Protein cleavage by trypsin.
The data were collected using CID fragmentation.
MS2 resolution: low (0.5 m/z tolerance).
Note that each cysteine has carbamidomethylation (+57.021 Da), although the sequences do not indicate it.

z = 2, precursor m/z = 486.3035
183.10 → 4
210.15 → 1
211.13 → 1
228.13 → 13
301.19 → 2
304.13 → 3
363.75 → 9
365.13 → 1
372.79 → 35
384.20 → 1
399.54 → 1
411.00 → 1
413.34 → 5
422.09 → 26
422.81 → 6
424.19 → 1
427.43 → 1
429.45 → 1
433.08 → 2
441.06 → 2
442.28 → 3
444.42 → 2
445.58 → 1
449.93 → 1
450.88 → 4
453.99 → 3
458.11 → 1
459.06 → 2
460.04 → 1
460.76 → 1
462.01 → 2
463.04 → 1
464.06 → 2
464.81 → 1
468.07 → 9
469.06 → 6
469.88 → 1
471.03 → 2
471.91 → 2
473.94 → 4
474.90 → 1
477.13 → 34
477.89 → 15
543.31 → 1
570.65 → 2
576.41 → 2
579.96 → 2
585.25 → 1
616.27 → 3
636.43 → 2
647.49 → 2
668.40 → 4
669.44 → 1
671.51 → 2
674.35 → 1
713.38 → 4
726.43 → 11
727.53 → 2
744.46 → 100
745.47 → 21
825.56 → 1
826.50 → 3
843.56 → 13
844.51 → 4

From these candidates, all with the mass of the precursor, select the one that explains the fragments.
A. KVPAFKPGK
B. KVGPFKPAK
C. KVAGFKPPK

Best fit: A
Matched b and y ion counts: 13 for A, 7 for B and 10 for C.

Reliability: 99%
Fragment ions: 647.49 (y(6)), 744.46 (y(7)), 372.79 (y(7)++), 843.56 (y(8)), 422.09 (y(8)++), 228.13 (b(2)), 726.43 (y(7)-H2O), 826.50 (y(8)-NH3), 477.13 (prec-H2O++), 745.47 (y(7) 13C), 844.51 (y(8) 13C)